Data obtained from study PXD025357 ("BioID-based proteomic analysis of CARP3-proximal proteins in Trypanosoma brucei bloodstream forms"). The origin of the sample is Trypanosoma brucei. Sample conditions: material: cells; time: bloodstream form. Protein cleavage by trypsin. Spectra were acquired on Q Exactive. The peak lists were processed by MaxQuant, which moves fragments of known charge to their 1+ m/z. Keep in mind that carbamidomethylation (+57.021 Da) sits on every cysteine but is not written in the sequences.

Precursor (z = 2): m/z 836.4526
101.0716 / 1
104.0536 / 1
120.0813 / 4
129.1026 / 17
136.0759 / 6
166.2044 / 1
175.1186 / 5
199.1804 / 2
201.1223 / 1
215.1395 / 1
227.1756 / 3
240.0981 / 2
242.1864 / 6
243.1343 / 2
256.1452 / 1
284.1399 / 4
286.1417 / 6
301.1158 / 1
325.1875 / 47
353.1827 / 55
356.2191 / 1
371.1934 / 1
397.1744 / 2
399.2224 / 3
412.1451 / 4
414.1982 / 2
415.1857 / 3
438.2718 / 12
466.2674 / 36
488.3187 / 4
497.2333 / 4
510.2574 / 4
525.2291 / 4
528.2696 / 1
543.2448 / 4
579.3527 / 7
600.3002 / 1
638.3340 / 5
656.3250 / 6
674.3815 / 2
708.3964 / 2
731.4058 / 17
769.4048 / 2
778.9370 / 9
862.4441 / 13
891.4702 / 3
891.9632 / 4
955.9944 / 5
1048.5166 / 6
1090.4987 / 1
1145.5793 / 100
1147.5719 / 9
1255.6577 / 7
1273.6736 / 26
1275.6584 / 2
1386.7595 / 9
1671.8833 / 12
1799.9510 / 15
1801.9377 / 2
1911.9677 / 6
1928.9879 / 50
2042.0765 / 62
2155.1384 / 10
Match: DGIIKPWMGGEISLR (0.90)
Modified residues: none; Formula: C75H122N20O21S; Monoisotopic mass: 1670.8814 Da; Bond coverage: 11 of 14; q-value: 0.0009; Neutral mass: 1670.891 Da; Termini: one end was not made by the enzyme
Explained peaks: y10 (1145.5793), y11 (1273.6736), y7 (731.4058), y8 (862.4441), p (1671.8833), y12 (1386.7595), y14++ (778.9370), y11-H2O (1255.6577), y9 (1048.5166), b3 (286.1417), y1 (175.1186), y4 (488.3187), b4 (399.2224), y6 (674.3815), b10++ (528.2696), M immonium (104.0536)